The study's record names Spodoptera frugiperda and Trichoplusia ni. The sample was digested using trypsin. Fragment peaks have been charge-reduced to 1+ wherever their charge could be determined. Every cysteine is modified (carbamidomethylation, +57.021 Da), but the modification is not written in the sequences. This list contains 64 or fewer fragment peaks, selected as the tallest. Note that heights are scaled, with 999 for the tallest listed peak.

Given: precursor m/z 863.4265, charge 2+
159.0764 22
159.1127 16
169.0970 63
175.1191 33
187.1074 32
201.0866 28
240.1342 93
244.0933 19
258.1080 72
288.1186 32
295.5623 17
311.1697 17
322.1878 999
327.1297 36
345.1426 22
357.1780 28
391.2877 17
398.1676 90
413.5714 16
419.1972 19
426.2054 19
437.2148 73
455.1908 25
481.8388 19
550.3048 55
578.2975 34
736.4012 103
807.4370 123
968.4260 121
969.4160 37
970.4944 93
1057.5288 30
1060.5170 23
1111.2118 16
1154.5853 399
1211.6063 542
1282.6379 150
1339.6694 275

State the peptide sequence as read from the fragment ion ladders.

For precursor m/z 863.4265 and charge 2+: neutral mass 1724.838 Da.

y ions: C-terminus first, starting mass water plus a proton (19.018):
y1 175.1191: +156.1013 = R
y2 322.1878: +147.0687 = F
y3 437.2148: +115.0270 = possibly D
y4 550.3048: +113.0900 = L/I
y 736.4012: +186.0964 = a gap that may be W, or S + V (this step gives no order)
y 807.4370: +71.0358 = A
y 970.4944: +163.0574 = Y
y 1057.5288: +87.0344 = S
y 1154.5853: +97.0565 = P
y 1211.6063: +57.0210 = G
y 1282.6379: +71.0316 = A
y 1339.6694: +57.0315 = G
Gap from the last y ion to MH+: 386.18 = unidentified residues

Partial sequence: {386.18}GAGPSYA{186.0964}L{115.0270}FR. Any L could be I.

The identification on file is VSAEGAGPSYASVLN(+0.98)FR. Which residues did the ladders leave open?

386.18 = VSAE (calculated 386.180)
186.0964 = SV (calculated 186.100)
115.0270 = N(+0.98) (calculated 115.027)
Its calculated mass is 1724.837 Da, and the precursor gives 1724.838.

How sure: 0.99
Identified fragments: 159.0764 = internal SA, 159.1127 = a2, 169.0970 = b2-H2O, 175.1191 = y1, 187.1074 = b2, 201.0866 = internal AE, 240.1342 = b3-H2O, 258.1080 = internal AEG, 288.1186 = internal SAE, 322.1878 = y2, 345.1426 = internal SAEG, 426.2054 = b5-H2O, 437.2148 = y3, 550.3048 = y4, 736.4012 = y6, 807.4370 = y7, 970.4944 = y8, 1057.5288 = y9, 1154.5853 = y10, 1211.6063 = y11, 1282.6379 = y12, 1339.6694 = y13